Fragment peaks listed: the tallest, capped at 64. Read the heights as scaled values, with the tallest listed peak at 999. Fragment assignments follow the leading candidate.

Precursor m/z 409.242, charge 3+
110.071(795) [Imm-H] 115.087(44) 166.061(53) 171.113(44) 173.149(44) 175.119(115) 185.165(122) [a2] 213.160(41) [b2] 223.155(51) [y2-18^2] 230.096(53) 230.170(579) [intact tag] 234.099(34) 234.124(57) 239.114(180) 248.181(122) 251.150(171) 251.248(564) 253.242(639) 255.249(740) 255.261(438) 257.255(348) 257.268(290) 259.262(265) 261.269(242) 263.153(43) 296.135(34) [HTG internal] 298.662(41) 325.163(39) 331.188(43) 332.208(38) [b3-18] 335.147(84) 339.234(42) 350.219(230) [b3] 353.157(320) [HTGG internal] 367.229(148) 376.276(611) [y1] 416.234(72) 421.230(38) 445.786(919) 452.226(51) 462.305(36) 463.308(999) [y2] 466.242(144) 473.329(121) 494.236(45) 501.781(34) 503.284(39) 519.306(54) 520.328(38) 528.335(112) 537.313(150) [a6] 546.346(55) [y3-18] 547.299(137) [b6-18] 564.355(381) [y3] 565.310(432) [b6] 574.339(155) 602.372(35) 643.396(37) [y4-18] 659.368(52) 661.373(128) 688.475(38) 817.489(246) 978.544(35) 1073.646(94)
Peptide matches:
1. VLHTGGPTSK(+229.16) (confidence 99%)
Mods: a TMT 6/10/11-plex tag on K10; Formula: C51[13C]4H93N14[15N]O16; Bond coverage: 6 of 9; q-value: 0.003; Protein: Amine oxidase (A0A3Q2EA73); Residues: 95-104; Species: Cyprinodon variegatus; Residues the ladder does not order: V1-L2, T4-G6

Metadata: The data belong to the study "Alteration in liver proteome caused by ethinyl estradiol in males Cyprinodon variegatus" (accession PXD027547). Taxonomy: Cyprinodon variegatus. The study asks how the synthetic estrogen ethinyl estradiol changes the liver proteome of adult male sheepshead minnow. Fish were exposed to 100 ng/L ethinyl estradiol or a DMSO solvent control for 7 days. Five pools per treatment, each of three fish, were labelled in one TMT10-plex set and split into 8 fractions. The digestion used trypsin. Measured on LTQ Orbitrap Elite.